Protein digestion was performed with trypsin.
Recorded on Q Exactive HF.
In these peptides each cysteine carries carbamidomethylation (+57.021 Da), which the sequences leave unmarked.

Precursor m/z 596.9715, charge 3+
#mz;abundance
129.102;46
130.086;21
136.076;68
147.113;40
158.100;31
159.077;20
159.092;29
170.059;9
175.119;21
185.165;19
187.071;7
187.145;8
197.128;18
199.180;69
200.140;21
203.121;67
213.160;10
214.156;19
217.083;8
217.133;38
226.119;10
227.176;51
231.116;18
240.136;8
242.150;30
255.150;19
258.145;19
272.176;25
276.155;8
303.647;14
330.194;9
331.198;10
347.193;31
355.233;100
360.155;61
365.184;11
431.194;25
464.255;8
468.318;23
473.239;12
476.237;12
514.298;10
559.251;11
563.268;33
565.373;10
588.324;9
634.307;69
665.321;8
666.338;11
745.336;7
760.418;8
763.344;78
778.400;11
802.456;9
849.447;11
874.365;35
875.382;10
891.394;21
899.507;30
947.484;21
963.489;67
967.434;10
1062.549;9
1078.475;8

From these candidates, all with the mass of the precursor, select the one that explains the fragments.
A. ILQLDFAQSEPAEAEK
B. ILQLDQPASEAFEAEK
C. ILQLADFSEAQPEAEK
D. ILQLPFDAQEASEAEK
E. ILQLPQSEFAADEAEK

Best fit: D
Matched b and y ions per candidate: 7 for A, 7 for B, 7 for C, 12 for D and 8 for E.

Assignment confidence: near certain
Annotation:
y1-H2O	129.102
y1-NH3	130.086
y1	147.113
a2	199.180
b2	227.176
y2-H2O	258.145
y2	276.155
y3	347.193
b3	355.233
int PFD	360.155
int PFDA	431.194
b4	468.318
int LPFD	473.239
y4	476.237
int PFDAQ	559.251
y5	563.268
b5	565.373
y6	634.307
y7-H2O	745.336
y7	763.344
y8	891.394